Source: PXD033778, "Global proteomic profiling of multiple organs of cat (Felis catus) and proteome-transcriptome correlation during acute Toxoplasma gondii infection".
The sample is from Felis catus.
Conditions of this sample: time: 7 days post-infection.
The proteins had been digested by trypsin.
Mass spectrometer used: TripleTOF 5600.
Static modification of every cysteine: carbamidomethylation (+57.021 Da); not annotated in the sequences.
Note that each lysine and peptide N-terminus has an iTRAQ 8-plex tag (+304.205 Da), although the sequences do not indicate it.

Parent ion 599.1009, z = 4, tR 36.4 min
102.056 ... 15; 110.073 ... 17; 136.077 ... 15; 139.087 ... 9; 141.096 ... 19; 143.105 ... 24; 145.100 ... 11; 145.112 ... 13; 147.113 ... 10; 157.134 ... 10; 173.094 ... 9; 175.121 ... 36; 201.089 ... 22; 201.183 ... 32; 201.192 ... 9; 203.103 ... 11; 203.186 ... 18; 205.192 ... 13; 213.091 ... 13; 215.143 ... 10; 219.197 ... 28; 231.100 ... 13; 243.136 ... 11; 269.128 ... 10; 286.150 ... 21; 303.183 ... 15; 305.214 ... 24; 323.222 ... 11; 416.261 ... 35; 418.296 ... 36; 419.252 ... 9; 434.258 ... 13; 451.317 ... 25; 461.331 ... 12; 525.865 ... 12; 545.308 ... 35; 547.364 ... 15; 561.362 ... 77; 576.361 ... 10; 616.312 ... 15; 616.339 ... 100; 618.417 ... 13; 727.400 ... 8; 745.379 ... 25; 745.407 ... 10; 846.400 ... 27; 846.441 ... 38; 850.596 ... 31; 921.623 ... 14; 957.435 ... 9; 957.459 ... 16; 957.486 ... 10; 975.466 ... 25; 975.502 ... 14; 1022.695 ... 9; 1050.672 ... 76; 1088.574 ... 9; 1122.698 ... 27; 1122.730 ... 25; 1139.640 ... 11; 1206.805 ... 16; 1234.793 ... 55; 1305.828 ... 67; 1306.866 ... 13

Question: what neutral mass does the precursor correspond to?
Subtract 1.00728 from the m/z and multiply the result by 4: 2392.374 Da.

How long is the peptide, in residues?
16 amino acid residues.

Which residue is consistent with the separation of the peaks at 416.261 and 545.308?
A gap of 129.047 fits glutamate (E), residue mass 129.043.

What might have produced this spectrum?
LKAEALAIETEAELQR (99%)

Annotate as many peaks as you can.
{"immonium E": 102.056, "y1": 175.121, "internal-IE": 243.136, "y2-NH3": 286.150, "y2": 303.183, "intact tag": 305.214, "y3": 416.261, "b1": 418.296, "y4": 545.308, "b5++": 561.362, "y5": 616.339, "y6": 745.379, "y7": 846.441, "b2": 850.596, "b3": 921.623, "y8-H2O": 957.459, "y8": 975.466, "b4": 1050.672, "y9": 1088.574, "a6": 1206.805, "b6": 1234.793, "b7": 1305.828}

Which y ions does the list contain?
y1, y2, y3, y4, y5, y6, y7, y8 and y9.

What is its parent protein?
Major vault protein (MVP, A0ABI7ZBV4), residues 746 to 761; it is shared, with other genes numbering 1.

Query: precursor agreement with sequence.
theoretical_mz=599.1020; error=-1.8 ppm.